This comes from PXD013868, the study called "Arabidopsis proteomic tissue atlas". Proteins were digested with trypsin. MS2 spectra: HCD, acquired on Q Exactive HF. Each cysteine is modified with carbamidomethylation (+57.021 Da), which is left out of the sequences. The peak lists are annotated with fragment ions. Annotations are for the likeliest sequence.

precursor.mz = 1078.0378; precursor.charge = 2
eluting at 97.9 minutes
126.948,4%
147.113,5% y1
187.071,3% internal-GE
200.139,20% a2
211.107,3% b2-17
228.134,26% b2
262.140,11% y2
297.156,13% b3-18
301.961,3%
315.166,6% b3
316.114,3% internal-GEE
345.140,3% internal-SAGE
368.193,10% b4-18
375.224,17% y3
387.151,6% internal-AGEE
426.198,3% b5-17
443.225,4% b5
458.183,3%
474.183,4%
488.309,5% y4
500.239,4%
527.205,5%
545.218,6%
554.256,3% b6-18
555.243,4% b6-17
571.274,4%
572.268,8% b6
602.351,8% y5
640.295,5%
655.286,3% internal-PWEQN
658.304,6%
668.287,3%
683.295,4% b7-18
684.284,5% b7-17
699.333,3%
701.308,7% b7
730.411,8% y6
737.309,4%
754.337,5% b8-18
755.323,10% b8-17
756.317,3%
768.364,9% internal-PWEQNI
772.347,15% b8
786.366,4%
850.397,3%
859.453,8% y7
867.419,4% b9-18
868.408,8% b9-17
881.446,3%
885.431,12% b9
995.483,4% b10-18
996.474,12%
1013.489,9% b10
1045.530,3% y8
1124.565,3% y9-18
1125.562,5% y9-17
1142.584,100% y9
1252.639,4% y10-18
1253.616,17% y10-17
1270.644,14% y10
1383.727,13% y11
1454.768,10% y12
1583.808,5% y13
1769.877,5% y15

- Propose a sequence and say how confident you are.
  NLSAGEEALQPWEQNILDK 0.99

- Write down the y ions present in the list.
  y1, y2, y3, y4, y5, y6, y7, y8, y9, y10, y11, y12, y13 and y15.

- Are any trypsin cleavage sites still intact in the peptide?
  The peptide contains none.

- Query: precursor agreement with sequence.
  The m/z calculates to 1078.0369, so the error is +0.8 ppm.